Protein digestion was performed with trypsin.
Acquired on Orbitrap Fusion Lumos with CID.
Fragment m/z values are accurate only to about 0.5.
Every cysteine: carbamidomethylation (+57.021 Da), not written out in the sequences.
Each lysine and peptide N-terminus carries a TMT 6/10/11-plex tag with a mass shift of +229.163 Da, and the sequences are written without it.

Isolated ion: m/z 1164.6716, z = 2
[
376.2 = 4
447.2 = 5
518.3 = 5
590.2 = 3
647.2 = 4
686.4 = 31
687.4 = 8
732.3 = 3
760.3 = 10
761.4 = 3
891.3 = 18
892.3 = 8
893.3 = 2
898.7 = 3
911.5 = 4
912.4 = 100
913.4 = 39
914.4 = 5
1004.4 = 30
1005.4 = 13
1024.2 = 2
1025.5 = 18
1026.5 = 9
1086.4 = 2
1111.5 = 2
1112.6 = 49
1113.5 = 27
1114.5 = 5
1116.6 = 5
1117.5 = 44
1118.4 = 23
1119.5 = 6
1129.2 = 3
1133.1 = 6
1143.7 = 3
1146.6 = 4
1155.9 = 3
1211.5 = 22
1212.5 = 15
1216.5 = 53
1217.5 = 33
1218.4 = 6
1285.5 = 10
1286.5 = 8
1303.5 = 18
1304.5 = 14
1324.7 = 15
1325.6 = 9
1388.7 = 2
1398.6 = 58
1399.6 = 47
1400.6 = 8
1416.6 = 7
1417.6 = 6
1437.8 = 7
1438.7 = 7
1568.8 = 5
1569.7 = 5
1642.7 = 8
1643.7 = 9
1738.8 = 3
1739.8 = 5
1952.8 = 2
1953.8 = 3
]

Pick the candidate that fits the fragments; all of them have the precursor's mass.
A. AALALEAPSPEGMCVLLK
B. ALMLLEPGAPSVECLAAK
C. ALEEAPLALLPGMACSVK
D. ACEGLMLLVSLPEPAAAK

D. The number of matched b and y ions is 2 for A, 5 for B, 5 for C and 24 for D.

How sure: good, 90%
Fragment annotation: 376.2: y1, 447.2: y2, 518.3: y3, 686.4: y5, 912.4: y7, 1025.5: y8, 1112.6: y9, 1211.5: y10, 1324.7: y11, 1437.8: y12, 1568.8: y13, 590.2: b3, 647.2: b4, 760.3: b5, 891.3: b6, 1004.4: b7, 1117.5: b8, 1216.5: b9, 1303.5: b10, 1416.6: b11, 1642.7: b13, 1739.8: b14, 1285.5: b10-H2O, 1398.6: b11-H2O, 732.3: a5, 1388.7: a11, 687.4: y5 isotope, 761.4: b5 isotope, 892.3: b6 isotope, 913.4: y7 isotope, 1005.4: b7 isotope, 1026.5: y8 isotope, 1113.5: y9 isotope, 1118.4: b8 isotope, 1212.5: y10 isotope, 1217.5: b9 isotope, 1286.5: b10-H2O isotope, 1304.5: b10 isotope, 1325.6: y11 isotope, 1399.6: b11-H2O isotope, 1417.6: b11 isotope, 1438.7: y12 isotope, 1569.7: y13 isotope, 1643.7: b13 isotope